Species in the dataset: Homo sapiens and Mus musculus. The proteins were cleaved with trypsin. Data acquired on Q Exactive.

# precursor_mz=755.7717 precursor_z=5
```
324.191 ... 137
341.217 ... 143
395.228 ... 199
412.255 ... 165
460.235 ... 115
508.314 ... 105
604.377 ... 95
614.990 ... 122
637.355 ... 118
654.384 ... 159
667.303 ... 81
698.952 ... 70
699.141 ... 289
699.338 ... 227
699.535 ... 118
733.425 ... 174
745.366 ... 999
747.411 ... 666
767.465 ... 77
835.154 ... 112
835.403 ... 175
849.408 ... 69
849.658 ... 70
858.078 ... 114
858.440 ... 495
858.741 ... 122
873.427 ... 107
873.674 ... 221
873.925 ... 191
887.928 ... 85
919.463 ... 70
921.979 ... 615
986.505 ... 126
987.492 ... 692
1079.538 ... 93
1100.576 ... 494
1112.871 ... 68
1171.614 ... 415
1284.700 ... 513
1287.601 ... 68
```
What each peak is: y5 (604.38), y6 +E (733.43), y15++ (921.98), y15+++ (614.99), y16++ +E (986.51), y17++ +W (1079.54), y21+++ (858.08), y28+++ (1112.87), b15-H2O++ (699.34)
Call: GVAGPGPIGREPDPDSDWEPEERELQEVESTLKR (about even, 60%)
Neutral mass: 3773.822 Da